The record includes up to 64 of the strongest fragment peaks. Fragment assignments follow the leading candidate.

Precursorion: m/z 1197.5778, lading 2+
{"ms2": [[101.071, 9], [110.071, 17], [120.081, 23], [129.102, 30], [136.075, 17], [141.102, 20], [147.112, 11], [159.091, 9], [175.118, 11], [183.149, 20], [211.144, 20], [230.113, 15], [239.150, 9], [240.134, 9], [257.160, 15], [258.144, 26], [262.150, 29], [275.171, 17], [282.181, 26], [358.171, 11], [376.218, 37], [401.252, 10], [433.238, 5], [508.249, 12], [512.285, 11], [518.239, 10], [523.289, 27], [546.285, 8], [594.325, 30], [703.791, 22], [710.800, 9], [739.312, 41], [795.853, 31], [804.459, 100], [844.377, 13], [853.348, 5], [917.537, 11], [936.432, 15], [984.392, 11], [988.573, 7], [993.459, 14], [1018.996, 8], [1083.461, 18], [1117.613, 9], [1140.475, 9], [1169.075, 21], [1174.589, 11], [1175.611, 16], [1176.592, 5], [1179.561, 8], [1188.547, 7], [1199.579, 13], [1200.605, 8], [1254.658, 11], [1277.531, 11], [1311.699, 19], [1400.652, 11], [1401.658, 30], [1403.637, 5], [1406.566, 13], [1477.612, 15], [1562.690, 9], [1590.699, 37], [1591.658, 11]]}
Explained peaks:
147.112: y1 +K
275.171: y2 +Q
376.218: y3 +T
523.289: y4 +F
594.325: y5 +A
804.459: y7 +PL
917.537: y8 +L
988.573: y9 +A
1117.613: y10 +E
1311.699: y12 +GH
1018.996: y18^2
358.171: b3 +KGD(+57.02)
853.348: b7
984.392: b8 +M
1083.461: b9 +V
1140.475: b10 +G
1277.531: b11 +H
1406.566: b12 +E
703.791: b12^2
1477.612: b13 +A
739.312: b13^2
1590.699: b14 +L
795.853: b14^2
844.377: b15^2 +P
936.432: b17^2 +LA
129.102: y1-H2O
257.160: y2-H2O
258.144: y2-NH3
183.149: internal LP-CO
211.144: internal LP
230.113: internal TQ
282.181: internal ALP
101.071: Q immonium
110.071: H immonium
120.081: F immonium
Possible sequences: {"KGD(+57.02)TFSC(+57.02)MVGHEALPLAFTQK": "60%", "K(+57.02)GDTFSC(+57.02)MVGHEALPLAFTQK": "10%"}
Localization is not certain.
Neutral mass: 2393.141 Da

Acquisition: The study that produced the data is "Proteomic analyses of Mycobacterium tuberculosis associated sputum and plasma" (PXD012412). The study covers Mycobacterium tuberculosis and Homo sapiens. Proteins digested by filter-aided sample preparation (FASP) with trypsin; shotgun LC-MS/MS on an Ultimate 3000 nano-LC coupled to a Q Exactive mass spectrometer, data-dependent acquisition. Recorded for this sample: extract: FASP tryptic digest. Digestion: trypsin. These are HCD spectra acquired on Q Exactive.